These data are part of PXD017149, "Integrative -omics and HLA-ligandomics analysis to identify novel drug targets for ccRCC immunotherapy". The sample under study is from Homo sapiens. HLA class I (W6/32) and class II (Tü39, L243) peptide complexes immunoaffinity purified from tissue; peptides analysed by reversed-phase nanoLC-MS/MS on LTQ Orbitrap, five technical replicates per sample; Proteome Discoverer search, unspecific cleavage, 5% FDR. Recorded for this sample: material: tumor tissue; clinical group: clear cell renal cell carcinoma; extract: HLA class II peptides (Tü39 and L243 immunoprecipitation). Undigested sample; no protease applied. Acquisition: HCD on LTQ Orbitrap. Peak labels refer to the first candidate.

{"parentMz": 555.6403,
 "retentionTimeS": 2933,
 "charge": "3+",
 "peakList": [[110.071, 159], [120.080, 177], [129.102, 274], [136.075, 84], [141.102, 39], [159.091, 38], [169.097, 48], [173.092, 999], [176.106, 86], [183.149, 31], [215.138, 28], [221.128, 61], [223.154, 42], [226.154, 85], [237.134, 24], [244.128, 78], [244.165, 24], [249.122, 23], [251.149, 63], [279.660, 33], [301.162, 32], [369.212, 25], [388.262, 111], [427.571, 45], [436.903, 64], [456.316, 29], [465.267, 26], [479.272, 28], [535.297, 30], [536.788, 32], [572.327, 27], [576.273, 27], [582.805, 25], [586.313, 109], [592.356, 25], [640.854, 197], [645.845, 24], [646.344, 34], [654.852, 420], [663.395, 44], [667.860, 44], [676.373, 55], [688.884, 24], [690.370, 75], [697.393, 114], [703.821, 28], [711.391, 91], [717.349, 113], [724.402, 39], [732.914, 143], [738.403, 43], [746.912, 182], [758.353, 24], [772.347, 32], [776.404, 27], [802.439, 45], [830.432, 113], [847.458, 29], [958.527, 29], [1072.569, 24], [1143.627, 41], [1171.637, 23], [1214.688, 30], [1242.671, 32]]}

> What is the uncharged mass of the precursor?
1663.899 Da [(m/z − 1.00728) × 3].

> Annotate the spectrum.
173.092 y2 +PG, 244.128 y3 +A, 301.162 b3 +SGR, 586.313 b5 +WV, 717.349 b6 +M, 830.432 b7 +L, 958.527 b8 +K, 1072.569 b9 +N, 536.788 b9++, 1171.637 b10 +V, 654.852 b11++ +H, 711.391 b12++ +L, 746.912 b13++ +A, 645.845 b11-H2O++, 646.344 b11-NH3++, 738.403 b13-NH3++, 802.439 a7, 141.102 int AP-CO, 169.097 int AP, 223.154 int HL-CO, 237.134 int VH, 251.149 int HL, 479.272 int KNVH, 110.071 immonium H, 159.091 immonium W

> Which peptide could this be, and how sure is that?
SGRWVMLKNVHLAPG (very strong)

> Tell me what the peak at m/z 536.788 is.
The peak at m/z 536.788 is the ion b9++, which here means the first 9 residues (SGRWVMLKN), charge 2+.

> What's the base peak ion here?
Identity of m/z 173.092: y2 - the last 2 residues (PG), charge 1+.

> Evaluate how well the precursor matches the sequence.
We calculate m/z 555.6400, so the error is +0.6 ppm.

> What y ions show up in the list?
y2 and y3.